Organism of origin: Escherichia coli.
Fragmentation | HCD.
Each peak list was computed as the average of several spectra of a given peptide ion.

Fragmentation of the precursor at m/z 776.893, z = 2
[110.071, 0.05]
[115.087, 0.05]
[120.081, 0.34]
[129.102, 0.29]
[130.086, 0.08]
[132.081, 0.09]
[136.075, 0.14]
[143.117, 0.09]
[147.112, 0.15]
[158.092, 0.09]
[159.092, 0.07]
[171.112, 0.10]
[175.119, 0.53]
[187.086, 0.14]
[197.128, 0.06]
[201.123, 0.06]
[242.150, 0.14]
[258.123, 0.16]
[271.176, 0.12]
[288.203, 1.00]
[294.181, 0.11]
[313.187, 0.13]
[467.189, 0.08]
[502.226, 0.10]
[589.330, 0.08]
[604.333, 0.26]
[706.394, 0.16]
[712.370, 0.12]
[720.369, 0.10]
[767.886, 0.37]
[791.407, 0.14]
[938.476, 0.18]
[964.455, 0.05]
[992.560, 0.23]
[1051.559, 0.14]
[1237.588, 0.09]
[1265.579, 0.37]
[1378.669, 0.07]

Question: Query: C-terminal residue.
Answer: R (arginine).

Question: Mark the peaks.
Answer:
y1 +R	175.119
y2 +L	288.203
y5 +ATE	589.330
y6 +M	720.369
y7 +A	791.407
y8 +F	938.476
y9 +L	1051.559
y10^2 +R	604.333
y12^2 +TD	712.370
b4	502.226
b8	964.455
b11 +ATE	1265.579
b12 +L	1378.669
y1-NH3	158.092
y2-NH3	271.176
a11	1237.588
prec-H2O^2	767.886
immonium F	120.081

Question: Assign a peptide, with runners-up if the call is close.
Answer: ETDRLFAMATELR, 99%

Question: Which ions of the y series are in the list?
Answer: y1, y2, y5, y6, y7, y8, y9, y10 and y12.

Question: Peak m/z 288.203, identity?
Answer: Identity of m/z 288.203: y2 - the last 2 residues (LR), charge 1+.

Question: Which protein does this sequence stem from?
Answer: 3-phosphoshikimate 1-carboxyvinyltransferase (aroA, P0A6D3), residues 341 to 353.